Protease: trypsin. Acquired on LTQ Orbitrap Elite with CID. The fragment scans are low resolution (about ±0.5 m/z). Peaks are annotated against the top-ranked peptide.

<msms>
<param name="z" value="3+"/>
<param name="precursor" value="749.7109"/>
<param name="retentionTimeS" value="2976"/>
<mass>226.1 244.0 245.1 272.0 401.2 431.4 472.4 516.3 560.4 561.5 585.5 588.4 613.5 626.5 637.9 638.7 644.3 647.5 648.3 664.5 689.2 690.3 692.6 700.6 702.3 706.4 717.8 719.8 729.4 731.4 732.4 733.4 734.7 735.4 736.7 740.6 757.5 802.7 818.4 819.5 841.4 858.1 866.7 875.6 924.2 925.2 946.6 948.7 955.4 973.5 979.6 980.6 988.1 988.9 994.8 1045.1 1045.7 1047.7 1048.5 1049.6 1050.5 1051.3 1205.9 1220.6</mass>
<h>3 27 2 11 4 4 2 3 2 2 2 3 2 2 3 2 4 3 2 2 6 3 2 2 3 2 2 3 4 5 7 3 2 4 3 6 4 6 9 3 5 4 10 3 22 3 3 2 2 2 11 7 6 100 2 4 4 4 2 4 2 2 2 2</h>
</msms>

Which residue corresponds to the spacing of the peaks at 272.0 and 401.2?
The separation is 129.2, consistent with glutamate (E) at residue mass 129.0.

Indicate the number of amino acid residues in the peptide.
18 residues in total.

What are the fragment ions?
mz,ion
244.0,a2
272.0,b2
401.2,b3
431.4,y3
516.3,b4
588.4,y9^2+
637.9,y10^2+
644.3,b5
689.2,y5
690.3,y5 isotope
757.5,b6
802.7,y13^2+
818.4,y6
819.5,y6 isotope
866.7,y14^2+
924.2,y15^2+
946.6,y7
973.5,b8
979.6,y16-H2O^2+
988.9,y16^2+
1045.1,y17^2+
1047.7,y8
1048.5,y8 isotope

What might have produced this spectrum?
(cam)-TLEDQLSEVKTKEEEQQR
How sure: 0.90

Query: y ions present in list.
y3, y5, y6, y7, y8, y9, y10, y13, y14, y15, y16 and y17.

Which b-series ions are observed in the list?
b2, b3, b4, b5, b6 and b8.

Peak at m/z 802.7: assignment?
m/z 802.7 represents y13^2+, namely the last 13 residues (LSEVKTKEEEQQR), charge 2+.